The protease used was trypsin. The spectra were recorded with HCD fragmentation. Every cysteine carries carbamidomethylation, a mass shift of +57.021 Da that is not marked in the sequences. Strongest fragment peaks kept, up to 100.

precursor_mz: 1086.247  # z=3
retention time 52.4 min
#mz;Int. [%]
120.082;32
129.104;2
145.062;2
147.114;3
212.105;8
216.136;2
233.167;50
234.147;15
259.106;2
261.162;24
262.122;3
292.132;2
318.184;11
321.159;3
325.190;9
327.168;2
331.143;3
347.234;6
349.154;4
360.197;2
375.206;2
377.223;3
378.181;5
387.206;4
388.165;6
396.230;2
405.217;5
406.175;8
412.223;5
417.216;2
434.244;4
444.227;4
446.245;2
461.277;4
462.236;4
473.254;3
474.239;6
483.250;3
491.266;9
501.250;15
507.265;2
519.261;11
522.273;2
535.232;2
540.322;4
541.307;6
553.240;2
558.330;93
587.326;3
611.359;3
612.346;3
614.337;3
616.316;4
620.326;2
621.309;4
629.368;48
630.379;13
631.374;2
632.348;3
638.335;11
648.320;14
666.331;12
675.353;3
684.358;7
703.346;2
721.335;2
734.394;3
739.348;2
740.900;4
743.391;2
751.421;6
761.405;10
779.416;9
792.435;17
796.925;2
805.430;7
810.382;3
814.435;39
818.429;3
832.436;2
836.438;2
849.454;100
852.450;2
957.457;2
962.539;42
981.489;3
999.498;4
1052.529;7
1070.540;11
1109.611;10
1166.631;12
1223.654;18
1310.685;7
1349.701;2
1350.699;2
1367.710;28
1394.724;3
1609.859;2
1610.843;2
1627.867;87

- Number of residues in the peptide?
  Residue count: 30.

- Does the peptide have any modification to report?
  No, none.

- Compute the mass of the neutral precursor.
  Taking the proton mass 1.00728 off the m/z and then multiplying by 3 gives 3255.719 Da.

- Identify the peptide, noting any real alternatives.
  RLETKYPVVSDGKRFLGSGGFIGYAPNLSK - probable

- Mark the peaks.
  120.082,immonium F
129.104,y1-18
145.062,internal GS
147.114,y1
212.105,internal PN
216.136,y2-18
233.167,internal FL-28
234.147,y2
259.106,internal GSGG
261.162,internal FL
262.122,internal GGF
292.132,internal GYA
318.184,internal FLG
325.190,internal PNL
347.234,y3
349.154,internal SGGF
360.197,internal YPV
375.206,internal GGFI
396.230,b6^2
405.217,internal FLGS
412.223,internal PNLS
461.277,y4
540.322,y5-18
541.307,y5-17
558.330,y5
611.359,b5-17
612.346,y6-17
629.368,y6
675.353,y14-18^2
684.358,y14^2
740.900,y15^2
792.435,y7
805.430,y16-18^2
814.435,y16^2
832.436,y8-17
849.454,y8
962.539,y9
1109.611,y10
1166.631,y11
1223.654,y12
1310.685,y13
1349.701,y14-18
1350.699,y14-18+i
1367.710,y14
1609.859,y16-18
1610.843,y16-17
1627.867,y16

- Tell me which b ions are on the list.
  b6.